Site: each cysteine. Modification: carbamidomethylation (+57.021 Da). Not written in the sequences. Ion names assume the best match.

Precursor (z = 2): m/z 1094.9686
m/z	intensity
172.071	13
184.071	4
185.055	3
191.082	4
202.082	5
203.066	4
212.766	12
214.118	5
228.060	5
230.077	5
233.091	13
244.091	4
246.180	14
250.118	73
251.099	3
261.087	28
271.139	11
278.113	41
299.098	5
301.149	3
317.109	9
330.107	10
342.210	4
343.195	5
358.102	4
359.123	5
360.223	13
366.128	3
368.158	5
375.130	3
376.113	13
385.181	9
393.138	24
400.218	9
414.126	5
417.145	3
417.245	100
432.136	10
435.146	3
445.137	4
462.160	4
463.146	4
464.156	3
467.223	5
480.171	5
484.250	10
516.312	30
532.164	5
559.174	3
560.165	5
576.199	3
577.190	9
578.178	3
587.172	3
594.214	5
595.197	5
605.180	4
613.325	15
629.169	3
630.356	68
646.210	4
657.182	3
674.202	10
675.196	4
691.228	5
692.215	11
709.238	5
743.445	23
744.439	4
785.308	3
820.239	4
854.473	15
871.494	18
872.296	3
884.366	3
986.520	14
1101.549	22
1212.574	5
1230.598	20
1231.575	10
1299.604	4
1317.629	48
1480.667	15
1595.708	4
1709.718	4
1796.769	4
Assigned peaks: 246.180 [y2 +VK], 360.223 [y3 +N], 417.245 [y4 +G], 516.312 [y5 +V], 630.356 [y6 +N], 743.445 [y7 +I], 871.494 [y8 +Q], 986.520 [y9 +D], 1101.549 [y10 +D], 1230.598 [y11 +E], 1317.629 [y12 +S], 1480.667 [y13 +Y], 1595.708 [y14 +N[Deamidated]], 1796.769 [y16 +SN], 278.113 [b2 +NY], 393.138 [b3 +D], 480.171 [b4 +S], 594.214 [b5 +N], 709.238 [b6 +N[Deamidated]], 872.296 [b7 +Y], 342.210 [y3-H2O], 343.195 [y3-NH3], 400.218 [y4-NH3], 613.325 [y6-NH3], 854.473 [y8-NH3], 1212.574 [y11-H2O], 1299.604 [y12-H2O], 261.087 [b2-NH3], 375.130 [b3-H2O], 376.113 [b3-NH3], 462.160 [b4-H2O], 463.146 [b4-NH3], 576.199 [b5-H2O], 577.190 [b5-NH3], 691.228 [b6-H2O], 692.215 [b6-NH3], 250.118 [a2], 172.071 [internal GN], 184.071 [internal SN-H2O], 185.055 [internal DS-H2O], 202.082 [internal SN], 203.066 [internal DS], 214.118 [internal NV], 230.077 [internal NN[Deamidated]], 233.091 [internal YS-H2O], 244.091 [internal DQ], 251.099 [internal YS], 271.139 [internal NVG], 299.098 [internal DSN-H2O], 317.109 [internal DSN], 366.128 [internal YDS], 385.181 [internal NVGN], 432.136 [internal DSNN[Deamidated]]
Sequence: NYDSNN[Deamidated]YSEDDQINVGNVK, 95%
Theoretical neutral mass: 2187.9192 Da; Matched intensity: 83%; Bonds covered: 16 of 18; Protein match: Methanol dehydrogenase (Cytochrome) large subunit apoprotein (SAMN04488557_2193, A0A1I7NHC5); Residues the ladder does not order: N1-Y2, V18-K19

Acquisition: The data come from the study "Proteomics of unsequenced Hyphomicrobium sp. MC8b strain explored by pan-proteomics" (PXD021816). Species: Hyphomicrobium sp. MC8b. Recorded for this sample: strain: MC8b; material: cells; medium: mineral minimal medium; time: exponential phase; genome: PRJEB40967. Digestion of the proteins employed trypsin. Run on Q Exactive HF.